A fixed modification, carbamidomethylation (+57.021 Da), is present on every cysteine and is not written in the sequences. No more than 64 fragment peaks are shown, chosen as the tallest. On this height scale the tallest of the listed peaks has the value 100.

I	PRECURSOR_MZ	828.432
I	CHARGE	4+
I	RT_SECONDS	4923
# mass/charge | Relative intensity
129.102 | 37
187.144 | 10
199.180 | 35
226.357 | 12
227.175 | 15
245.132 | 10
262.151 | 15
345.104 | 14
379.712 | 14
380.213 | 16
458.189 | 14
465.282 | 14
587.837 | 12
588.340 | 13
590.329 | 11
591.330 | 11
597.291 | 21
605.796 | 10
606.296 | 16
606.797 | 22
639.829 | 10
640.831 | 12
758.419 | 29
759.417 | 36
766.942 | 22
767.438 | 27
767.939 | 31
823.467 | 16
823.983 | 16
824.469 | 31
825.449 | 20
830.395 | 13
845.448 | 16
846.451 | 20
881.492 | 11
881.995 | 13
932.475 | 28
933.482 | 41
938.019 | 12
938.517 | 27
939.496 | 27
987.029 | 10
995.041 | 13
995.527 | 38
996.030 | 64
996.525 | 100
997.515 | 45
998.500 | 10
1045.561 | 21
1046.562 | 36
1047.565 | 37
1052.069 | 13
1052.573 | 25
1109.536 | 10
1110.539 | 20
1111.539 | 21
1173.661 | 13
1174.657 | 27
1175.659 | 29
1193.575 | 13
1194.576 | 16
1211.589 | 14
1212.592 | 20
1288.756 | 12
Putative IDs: {"IITHPNFN[Deamidated]GNTLDNDIMLIKLSSPATLNSR": "moderate, 65%", "IITHPNFNGN[Deamidated]TLDNDIMLIKLSSPATLNSR": "very low, 10%", "IITHPN[Deamidated]FNGNTLDNDIMLIKLSSPATLNSR": "very low, 10%"}
The peaks do not settle the modification site.
Protein: Trypsin (P00761)
Protein positions: 78-107
Labelled peaks under the best match:
  262.151 y2
  590.329 y5
  758.419 y7
  379.712 y7^2
  845.448 y8
  932.475 y9
  1045.561 y10
  1173.661 y11
  227.175 b2
  465.282 b4
  1109.536 b10
  605.796 b11^2
  199.180 a2

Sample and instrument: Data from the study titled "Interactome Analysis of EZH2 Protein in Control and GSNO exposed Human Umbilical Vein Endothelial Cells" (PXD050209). organism=Homo sapiens. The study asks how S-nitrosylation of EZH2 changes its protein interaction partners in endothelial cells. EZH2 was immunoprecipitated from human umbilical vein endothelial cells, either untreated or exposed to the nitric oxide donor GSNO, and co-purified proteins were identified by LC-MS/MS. Cells treated with 100 µM GSNO for 30 min; RIPA lysis; EZH2 immunoprecipitation on protein A magnetic beads; TCEP/iodoacetamide, trypsin digestion, C18 cleanup; nanoLC C18 110 min gradient, Orbitrap Exploris 240 DDA top 20. Sample conditions: strain: HUVEC; material: endothelial cell lysate; extract: EZH2 immunoprecipitate. Proteolysis: trypsin. The fragmentation method was HCD, and the measurements were made on Orbitrap Exploris 240.